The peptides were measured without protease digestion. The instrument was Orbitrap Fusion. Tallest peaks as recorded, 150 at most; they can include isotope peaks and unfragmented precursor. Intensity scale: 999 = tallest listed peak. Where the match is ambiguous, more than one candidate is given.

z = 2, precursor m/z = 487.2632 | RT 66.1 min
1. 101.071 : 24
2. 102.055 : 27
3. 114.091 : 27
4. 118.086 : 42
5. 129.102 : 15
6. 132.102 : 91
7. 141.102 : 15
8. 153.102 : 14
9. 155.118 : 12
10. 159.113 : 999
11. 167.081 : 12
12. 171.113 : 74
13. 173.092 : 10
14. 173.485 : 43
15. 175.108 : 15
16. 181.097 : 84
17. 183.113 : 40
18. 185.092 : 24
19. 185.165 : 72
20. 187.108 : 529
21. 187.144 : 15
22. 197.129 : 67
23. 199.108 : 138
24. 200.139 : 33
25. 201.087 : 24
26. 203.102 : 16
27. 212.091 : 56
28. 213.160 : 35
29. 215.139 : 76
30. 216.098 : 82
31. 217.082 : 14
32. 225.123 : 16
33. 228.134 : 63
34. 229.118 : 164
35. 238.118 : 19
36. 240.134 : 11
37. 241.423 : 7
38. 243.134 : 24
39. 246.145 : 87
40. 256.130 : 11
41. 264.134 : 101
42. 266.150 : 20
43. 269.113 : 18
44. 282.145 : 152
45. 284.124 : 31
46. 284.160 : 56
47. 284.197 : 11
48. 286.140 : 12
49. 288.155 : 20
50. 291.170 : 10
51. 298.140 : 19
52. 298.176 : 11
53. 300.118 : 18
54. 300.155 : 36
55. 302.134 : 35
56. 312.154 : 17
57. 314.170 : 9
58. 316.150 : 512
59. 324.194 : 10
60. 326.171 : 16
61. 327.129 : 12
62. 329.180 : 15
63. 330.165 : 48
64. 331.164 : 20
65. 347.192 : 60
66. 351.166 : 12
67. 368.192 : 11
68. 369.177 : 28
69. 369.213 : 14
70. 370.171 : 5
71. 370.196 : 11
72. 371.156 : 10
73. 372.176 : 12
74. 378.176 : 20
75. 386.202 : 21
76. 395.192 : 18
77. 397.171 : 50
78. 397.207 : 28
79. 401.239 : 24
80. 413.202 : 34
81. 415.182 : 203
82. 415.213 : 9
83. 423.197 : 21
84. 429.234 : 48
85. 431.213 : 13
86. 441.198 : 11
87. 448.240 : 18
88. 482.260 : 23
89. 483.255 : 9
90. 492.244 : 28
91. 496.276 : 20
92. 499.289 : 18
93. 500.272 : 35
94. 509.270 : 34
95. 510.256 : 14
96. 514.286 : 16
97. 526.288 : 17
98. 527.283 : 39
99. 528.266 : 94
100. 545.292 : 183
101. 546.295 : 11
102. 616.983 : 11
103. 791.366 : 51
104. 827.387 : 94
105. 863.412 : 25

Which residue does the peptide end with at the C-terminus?
L/I = leucine or isoleucine.

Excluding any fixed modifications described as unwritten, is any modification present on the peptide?
No modification to report.

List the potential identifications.
- SVEIPTTNL, 0.99

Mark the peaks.
mz,ion
132.102,y1
246.145,y2
347.192,y3
448.240,y4
545.292,y5
187.108,b2
316.150,b3
429.234,b4
526.288,b5
114.091,y1-H2O
228.134,y2-H2O
229.118,y2-NH3
329.180,y3-H2O
330.165,y3-NH3
431.213,y4-NH3
527.283,y5-H2O
528.266,y5-NH3
298.140,b3-H2O
159.113,a2
288.155,a3
401.239,a4
171.113,int. PT-CO
175.108,int. TT-CO
181.097,int. PT-H2O
185.092,int. TT-H2O
199.108,int. PT
203.102,int. TT
215.139,int. EI-CO
216.098,int. TN
225.123,int. EI-H2O
243.134,int. EI
282.145,int. PTT-H2O
300.155,int. PTT
102.055,immonium E
546.295,y5 isotope